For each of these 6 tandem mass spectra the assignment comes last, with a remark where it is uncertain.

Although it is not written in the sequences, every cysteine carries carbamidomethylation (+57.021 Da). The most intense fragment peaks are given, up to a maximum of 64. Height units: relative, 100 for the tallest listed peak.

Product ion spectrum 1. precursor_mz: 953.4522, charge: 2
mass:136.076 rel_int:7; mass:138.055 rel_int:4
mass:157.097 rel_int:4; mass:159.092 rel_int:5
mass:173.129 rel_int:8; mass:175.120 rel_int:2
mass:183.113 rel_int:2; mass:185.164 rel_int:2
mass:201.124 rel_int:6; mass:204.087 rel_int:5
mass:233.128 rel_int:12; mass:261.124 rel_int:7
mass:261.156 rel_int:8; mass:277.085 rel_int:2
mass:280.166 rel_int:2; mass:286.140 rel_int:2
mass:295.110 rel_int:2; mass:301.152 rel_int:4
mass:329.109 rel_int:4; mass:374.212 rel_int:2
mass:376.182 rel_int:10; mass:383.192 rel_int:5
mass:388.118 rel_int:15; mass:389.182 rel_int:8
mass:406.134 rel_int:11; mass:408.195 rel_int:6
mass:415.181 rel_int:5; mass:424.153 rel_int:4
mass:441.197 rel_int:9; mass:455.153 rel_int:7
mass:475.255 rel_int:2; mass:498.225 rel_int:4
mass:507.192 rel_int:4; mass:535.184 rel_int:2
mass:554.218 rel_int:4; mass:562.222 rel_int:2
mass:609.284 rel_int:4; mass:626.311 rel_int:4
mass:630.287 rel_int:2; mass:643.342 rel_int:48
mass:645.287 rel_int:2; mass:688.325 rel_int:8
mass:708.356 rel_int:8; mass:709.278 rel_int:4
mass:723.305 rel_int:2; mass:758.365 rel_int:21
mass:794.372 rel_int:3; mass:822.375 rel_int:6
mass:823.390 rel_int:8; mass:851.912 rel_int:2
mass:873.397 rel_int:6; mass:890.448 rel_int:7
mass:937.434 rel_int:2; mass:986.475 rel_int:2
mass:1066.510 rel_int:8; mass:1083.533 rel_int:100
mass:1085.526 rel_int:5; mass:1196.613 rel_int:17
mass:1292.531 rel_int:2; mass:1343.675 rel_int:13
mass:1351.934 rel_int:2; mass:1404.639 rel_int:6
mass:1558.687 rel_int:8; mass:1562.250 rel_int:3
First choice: GVEEM(ox)FLPLDDPAVDNK at M+1
Reliability: very strong, 99%
Mods: oxidation on M5
Protein match: Cytochrome b5 heme-binding domain-containing protein (SMACR_08173, A0A8S8ZMA2)
What each peak is: 261.156 = y2+ | 376.182 = y3+ | 475.255 = y4+ | 643.342 = y6+ | 758.365 = y7+ | 873.397 = y8+ | 986.475 = y9+ | 1083.533 = y10+ | 1196.613 = y11+ | 1343.675 = y12+ | 157.097 = b2+ | 286.140 = b3+ | 415.181 = b4+ | 562.222 = b5+ | 709.278 = b6+ | 822.375 = b7+ | 626.311 = y6-NH3+ | 1066.510 = y10-NH3+ | 645.287 = b6-CH4SO+ | 794.372 = a7+ | 277.085 = internal EM(ox) | 295.110 = internal M(ox)F | 383.192 = internal DPAV | 408.195 = internal M(ox)FL | 424.153 = internal EM(ox)F | 441.197 = internal PLDD | 609.284 = internal PLDDPA

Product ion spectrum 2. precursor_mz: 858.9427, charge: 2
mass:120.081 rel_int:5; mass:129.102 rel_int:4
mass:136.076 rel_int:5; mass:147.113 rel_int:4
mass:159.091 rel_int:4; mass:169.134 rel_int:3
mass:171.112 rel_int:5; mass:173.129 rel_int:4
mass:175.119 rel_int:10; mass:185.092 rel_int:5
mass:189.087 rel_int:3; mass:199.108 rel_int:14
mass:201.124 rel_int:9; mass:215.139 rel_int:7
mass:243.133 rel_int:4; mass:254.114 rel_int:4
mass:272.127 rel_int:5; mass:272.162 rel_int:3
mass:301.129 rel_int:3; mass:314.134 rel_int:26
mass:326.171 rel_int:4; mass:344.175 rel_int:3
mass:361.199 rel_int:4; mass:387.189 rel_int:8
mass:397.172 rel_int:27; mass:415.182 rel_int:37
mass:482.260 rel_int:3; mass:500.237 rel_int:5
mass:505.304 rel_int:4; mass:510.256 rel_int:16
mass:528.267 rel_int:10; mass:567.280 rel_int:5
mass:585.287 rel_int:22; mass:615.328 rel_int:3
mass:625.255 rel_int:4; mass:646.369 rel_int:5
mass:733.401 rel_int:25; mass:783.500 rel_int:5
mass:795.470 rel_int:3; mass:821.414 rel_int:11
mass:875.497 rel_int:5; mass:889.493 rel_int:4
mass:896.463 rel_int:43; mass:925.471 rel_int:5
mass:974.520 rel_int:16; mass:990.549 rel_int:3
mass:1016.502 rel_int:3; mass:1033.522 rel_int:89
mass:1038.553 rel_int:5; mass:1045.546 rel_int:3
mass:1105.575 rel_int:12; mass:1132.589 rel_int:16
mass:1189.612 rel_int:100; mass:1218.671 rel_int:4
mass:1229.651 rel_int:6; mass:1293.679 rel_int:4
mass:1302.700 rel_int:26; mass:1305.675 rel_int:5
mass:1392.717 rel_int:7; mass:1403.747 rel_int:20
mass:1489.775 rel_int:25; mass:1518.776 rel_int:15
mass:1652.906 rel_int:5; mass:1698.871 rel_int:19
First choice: (fo)-AVDTIGVHYSATLWR
Reliability: strong, 85%
Mods: formylation on the N-terminus
Protein match: sphingolipid C(9)-methyltransferase (SMACR_02133, A0A8S8ZW78)
What each peak is: 175.119 = y1+ | 361.199 = y2+ | 646.369 = y5+ | 733.401 = y6+ | 896.463 = y7+ | 1033.522 = y8+ | 1132.589 = y9+ | 1189.612 = y10+ | 1302.700 = y11+ | 1403.747 = y12+ | 1518.776 = y13+ | 199.108 = b2+ | 314.134 = b3+ | 415.182 = b4+ | 528.267 = b5+ | 585.287 = b6+ | 821.414 = b8+ | 344.175 = y2-NH3+ | 1016.502 = y8-NH3+ | 397.172 = b4-H2O+ | 510.256 = b5-H2O+ | 567.280 = b6-H2O+ | 171.112 = a2+ | 387.189 = a4+ | 215.139 = internal TI | 272.162 = internal TIG | 301.129 = internal HY | 136.076 = imm Y | 159.091 = imm W

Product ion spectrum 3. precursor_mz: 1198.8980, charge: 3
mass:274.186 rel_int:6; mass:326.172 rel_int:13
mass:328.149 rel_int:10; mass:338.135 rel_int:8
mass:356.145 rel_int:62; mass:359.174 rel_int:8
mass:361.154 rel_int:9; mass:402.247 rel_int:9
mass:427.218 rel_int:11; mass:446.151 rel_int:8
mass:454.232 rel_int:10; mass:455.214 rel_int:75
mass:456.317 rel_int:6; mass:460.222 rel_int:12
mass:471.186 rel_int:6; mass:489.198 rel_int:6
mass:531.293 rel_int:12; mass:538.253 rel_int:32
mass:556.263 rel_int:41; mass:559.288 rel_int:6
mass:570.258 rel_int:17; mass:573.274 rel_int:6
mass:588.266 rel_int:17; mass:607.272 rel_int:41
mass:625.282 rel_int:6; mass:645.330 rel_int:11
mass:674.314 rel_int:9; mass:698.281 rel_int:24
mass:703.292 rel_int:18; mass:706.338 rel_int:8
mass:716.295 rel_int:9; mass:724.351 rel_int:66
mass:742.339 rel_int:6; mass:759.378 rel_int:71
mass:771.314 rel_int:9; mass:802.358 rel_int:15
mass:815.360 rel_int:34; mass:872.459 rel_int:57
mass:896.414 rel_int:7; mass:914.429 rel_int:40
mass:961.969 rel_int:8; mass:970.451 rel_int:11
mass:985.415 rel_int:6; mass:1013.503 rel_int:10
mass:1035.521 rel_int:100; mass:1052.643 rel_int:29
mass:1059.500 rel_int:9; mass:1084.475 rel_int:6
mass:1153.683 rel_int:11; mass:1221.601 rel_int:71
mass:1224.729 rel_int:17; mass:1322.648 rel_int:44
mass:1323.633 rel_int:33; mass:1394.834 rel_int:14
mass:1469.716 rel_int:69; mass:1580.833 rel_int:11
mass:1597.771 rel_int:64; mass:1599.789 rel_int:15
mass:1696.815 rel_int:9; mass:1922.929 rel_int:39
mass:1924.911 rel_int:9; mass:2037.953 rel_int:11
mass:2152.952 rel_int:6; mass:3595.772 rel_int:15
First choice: (fo)-TPEVTCVVVDVSQDDPEVQFTWYINNEQVR
Reliability: strong, 85%
Mods: formylation on the N-terminus
What each peak is: 274.186 = y2+ | 402.247 = y3+ | 531.293 = y4+ | 645.330 = y5+ | 759.378 = y6+ | 872.459 = y7+ | 1035.521 = y8+ | 1221.601 = y9+ | 1322.648 = y10+ | 1469.716 = y11+ | 1597.771 = y12+ | 1696.815 = y13+ | 1922.929 = y15+ | 961.969 = y15++ | 2037.953 = y16+ | 356.145 = b3+ | 455.214 = b4+ | 556.263 = b5+ | 716.295 = b6+ | 815.360 = b7+ | 914.429 = b8+ | 1013.503 = b9+ | 742.339 = y6-NH3+ | 338.135 = b3-H2O+ | 538.253 = b5-H2O+ | 698.281 = b6-H2O+ | 896.414 = b8-H2O+ | 328.149 = a3+ | 427.218 = a4+ | 326.172 = internal PEV | 359.174 = internal CVV | 361.154 = internal VTC | 446.151 = internal SQDD | 454.232 = internal PEVQ | 460.222 = internal VTCV

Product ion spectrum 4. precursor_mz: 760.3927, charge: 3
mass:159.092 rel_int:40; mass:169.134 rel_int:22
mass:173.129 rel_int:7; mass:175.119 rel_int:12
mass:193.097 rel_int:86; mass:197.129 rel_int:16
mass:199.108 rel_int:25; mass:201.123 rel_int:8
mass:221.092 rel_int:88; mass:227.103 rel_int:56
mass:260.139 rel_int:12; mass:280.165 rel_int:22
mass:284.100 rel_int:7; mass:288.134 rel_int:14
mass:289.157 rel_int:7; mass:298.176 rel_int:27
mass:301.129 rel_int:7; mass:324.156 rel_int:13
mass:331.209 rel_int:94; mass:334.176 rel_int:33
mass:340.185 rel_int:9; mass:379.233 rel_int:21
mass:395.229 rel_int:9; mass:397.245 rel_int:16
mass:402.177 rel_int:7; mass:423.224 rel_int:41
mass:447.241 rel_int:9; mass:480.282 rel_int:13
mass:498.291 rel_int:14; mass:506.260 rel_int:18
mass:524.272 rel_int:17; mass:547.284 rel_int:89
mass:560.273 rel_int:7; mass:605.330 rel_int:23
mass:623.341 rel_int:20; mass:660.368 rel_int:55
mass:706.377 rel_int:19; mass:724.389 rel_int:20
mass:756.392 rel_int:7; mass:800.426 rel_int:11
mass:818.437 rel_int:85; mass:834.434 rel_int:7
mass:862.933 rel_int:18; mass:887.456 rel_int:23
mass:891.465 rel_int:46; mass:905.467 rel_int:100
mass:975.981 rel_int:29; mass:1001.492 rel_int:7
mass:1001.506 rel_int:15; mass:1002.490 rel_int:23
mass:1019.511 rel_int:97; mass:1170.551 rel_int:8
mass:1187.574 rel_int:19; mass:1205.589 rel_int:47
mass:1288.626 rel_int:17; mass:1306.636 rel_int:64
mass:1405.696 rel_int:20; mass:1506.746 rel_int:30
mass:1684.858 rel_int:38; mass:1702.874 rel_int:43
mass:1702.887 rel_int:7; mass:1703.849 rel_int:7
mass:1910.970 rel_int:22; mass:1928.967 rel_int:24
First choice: none found

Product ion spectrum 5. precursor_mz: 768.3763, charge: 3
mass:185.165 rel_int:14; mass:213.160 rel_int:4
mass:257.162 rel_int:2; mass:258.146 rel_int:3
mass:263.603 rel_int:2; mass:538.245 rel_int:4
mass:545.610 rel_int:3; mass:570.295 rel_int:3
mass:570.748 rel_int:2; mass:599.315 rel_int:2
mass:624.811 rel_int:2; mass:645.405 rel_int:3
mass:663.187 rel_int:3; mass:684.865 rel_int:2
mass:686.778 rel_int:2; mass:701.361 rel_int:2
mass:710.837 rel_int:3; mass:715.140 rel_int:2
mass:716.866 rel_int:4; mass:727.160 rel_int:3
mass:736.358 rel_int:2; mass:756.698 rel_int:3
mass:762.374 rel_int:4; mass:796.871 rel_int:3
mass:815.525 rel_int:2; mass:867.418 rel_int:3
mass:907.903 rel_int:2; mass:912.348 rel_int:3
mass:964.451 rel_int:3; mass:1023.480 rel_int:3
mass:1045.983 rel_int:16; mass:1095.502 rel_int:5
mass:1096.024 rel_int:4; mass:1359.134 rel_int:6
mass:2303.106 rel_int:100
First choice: IVYLRPGYGSSSSS(fo)HNASHQK
Reliability: very weak, 5%
Alternative assignments: IVYLRPGYGS(fo)SSSSHNASHQK (very weak, 5%); IVYLRPGYGSS(fo)SSSHNASHQK (very weak, 5%); IVYLRPGYGSSSS(fo)SHNASHQK (very weak, 5%)
What each peak is for the first candidate: 570.295 = y5+ | 1023.480 = y9+ | 907.903 = y17++ | 964.451 = y18++ | 1045.983 = y19++ | 1095.502 = y20++ | 213.160 = b2+ | 645.405 = b5+ | 867.418 = b16++ | 257.162 = y2-H2O+ | 258.146 = y2-NH3+ | 185.165 = a2+ | 762.374 = prec-H2O+++ | 2303.106 = prec+

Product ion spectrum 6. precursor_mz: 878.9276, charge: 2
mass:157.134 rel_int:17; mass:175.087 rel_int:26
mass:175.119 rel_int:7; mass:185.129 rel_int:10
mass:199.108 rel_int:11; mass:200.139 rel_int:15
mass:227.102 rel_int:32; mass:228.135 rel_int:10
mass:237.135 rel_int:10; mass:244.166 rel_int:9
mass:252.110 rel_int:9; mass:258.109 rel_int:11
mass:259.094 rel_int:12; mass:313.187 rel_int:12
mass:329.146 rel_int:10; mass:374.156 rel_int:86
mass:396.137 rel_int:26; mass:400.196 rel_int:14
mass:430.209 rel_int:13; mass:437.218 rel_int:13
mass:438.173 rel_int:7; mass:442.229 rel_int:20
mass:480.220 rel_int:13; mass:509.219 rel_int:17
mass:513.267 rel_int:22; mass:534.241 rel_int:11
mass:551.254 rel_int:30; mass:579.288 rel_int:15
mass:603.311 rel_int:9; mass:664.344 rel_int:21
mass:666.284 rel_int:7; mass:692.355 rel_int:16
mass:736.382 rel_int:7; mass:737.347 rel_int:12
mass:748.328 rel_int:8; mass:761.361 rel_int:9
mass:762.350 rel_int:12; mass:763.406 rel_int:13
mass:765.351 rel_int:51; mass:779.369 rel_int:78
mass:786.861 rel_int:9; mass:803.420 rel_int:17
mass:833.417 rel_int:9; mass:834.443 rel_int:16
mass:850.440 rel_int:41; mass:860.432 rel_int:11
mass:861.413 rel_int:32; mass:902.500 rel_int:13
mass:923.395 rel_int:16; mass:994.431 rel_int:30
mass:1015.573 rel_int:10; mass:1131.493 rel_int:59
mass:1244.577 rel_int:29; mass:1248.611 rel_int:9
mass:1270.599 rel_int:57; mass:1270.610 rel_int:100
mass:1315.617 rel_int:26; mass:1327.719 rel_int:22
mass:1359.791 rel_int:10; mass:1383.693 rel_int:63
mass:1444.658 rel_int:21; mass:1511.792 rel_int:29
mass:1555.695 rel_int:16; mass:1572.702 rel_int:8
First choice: AIQEAIHAGEIDIPEE with a sodium ion in place of a proton (+21.982 Da); the site is not settled
Reliability: strong, 90%
Protein match: 60S ribosomal protein L12 (SMACR_04007, A0A8S8ZKE5)
What each peak is: 374.156 = y3+ | 923.395 = y8+ | 994.431 = y9+ | 1131.493 = y10+ | 1244.577 = y11+ | 1315.617 = y12+ | 1444.658 = y13+ | 1572.702 = y14+ | 786.861 = y14++ | 185.129 = b2+ | 313.187 = b3+ | 442.229 = b4+ | 513.267 = b5+ | 763.406 = b7+ | 834.443 = b8+ | 1270.599 = b12+ | 1383.693 = b13+ | 692.355 = b13++ | 259.094 = y2-H2O+ | 1555.695 = y14-NH3+ | 157.134 = a2+ | 199.108 = internal PE-CO | 227.102 = internal PE | 258.109 = internal QE | 329.146 = internal QEA

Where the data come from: Sample from Sordaria macrospora. enzyme=trypsin. Acquisition was done on Q Exactive HF. Fragment m/z values are singly charged equivalents where a charge could be assigned, and as recorded otherwise.